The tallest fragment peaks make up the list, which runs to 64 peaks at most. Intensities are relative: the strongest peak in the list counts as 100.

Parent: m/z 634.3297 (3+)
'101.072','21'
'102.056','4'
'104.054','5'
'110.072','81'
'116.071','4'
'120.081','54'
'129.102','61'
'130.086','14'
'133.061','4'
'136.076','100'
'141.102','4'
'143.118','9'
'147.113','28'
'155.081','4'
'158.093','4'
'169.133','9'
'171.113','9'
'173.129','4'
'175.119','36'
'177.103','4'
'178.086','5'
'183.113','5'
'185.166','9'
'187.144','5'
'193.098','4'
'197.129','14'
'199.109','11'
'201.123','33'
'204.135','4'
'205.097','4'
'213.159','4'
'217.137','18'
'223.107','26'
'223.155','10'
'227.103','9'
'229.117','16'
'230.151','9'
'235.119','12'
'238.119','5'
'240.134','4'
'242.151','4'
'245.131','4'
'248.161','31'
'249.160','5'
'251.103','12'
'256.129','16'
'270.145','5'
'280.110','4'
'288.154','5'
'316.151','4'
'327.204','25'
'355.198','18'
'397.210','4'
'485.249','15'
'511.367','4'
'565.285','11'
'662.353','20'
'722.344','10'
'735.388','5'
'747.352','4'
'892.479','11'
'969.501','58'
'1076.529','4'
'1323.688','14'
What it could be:
1) YSDLVPTGVPHAVTTDTK | fairly high
Formula: C84H133N21O29; Calculated mass: 1899.9578 Da; Precursor mass error: +5.0 ppm; Explained intensity: 69%; Protein match: Cytochrome P450 2C8 (CYP2C8, P10632); Residues: 358-375; Taxon: Homo sapiens; Residues the ladder does not order: Y1-S2, D3-V5, P6-V9, P10-H11, A12-V13, T14-D16
Peaks accounted for: 136.076 = immonium Y; 110.072 = immonium H; 129.102 = y1-H2O; 969.501 = y9; 201.123 = internal-VT; 248.161 = y2; 147.113 = y1; 223.107 = a2; 662.353 = y13(2+); 355.198 = internal-VPTG; 229.117 = internal-DL; 256.129 = internal-PTG; 485.249 = y9(2+); 130.086 = y1-NH3; 1323.688 = y13; 197.129 = internal-VP; 235.119 = internal-PH; 251.103 = b2; 565.285 = y5; 199.109 = internal-PT; 171.113 = internal-AV; 230.151 = y2-H2O; 169.133 = internal-VP-CO; 143.118 = internal-AV-CO; 185.166 = internal-LV-CO; 735.388 = y7; 238.119 = internal-PTG-H2O; 183.113 = internal-VT-H2O; 173.129 = internal-VT-CO; 116.071 = y2-NH3(2+); 316.151 = internal-SDL; 213.159 = internal-LV

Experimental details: The sample was prepared from Homo sapiens. Conditions of this sample: material: liver tissue; method: LC-MS/MS, Q Exactive HF. The protein sample was treated with trypsin for digestion. Frag. method: HCD.